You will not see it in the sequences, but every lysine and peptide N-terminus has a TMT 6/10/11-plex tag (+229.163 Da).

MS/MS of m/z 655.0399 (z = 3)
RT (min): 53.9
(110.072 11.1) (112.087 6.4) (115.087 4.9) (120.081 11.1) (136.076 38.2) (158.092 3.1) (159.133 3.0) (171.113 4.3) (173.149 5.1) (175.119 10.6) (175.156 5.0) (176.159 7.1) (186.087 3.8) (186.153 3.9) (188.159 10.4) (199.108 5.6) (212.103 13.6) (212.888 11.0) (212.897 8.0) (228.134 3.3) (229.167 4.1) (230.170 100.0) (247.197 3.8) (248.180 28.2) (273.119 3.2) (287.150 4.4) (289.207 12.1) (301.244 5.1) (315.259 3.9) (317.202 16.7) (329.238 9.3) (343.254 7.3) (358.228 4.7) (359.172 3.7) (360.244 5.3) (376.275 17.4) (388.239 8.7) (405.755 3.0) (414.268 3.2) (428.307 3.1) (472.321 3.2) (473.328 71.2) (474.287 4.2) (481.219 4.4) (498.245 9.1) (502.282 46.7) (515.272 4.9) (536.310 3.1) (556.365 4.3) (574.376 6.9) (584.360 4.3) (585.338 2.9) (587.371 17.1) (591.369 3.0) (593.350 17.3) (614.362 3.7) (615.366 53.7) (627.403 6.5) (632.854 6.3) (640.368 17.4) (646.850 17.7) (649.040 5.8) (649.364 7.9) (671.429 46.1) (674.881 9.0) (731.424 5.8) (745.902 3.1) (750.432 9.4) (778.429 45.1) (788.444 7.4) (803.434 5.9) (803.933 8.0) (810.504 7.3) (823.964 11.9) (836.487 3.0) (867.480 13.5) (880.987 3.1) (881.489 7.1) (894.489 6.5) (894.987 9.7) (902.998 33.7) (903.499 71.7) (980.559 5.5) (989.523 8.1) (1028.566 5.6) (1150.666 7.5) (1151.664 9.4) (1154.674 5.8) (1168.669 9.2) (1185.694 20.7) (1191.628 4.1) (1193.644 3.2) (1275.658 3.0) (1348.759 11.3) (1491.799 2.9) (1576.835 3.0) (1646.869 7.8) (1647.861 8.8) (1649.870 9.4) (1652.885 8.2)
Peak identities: 376.275: y1, 473.328: y2, 574.376: y3, 671.429: y4, 414.268: y5++, 1185.694: y8, 593.350: y8++, 1348.759: y9, 674.881: y9++, 731.424: y10++, 788.444: y11++, 823.964: y12++, 317.202: b1, 388.239: b2, 502.282: b3, 615.366: b4, 778.429: b5, 989.523: b7, 646.850: b9++, 745.902: b11++, 556.365: y3-H2O, 810.504: y5-NH3, 405.755: y5-NH3++, 536.310: y7-NH3++, 1168.669: y8-NH3, 1275.658: b9-NH3, 289.207: a1, 360.244: a2, 474.287: a3, 587.371: a4, 750.432: a5, 649.040: parent-H2O+++, 649.364: parent-NH3+++, 158.092: int AN-CO, 171.113: int PT-CO, 186.087: int AN, 199.108: int PT, 212.103: int PN, 228.134: int NI, 359.172: int PNF, 515.272: int PNFR, 112.087: R-NH3 immonium, 120.081: F immonium, 136.076: Y immonium, 230.170: cleaved tag
Proposed peptides:
1. SANIYPNFRPTPK: almost certain
Calculated monoisotopic mass: 1962.1093 Da
Precursor mass error: -5.8 ppm
Intensity explained: 61%
Cleavages seen: 11 of 12
Order not shown by the fragments: P6-N7

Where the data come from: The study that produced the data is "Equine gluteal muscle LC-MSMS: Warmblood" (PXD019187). The sample under study is from Equus caballus. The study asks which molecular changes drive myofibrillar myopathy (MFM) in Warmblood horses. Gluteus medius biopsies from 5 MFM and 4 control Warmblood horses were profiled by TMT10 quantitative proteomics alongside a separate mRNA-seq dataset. For digestion, trypsin was used. Data acquired on Q Exactive HF.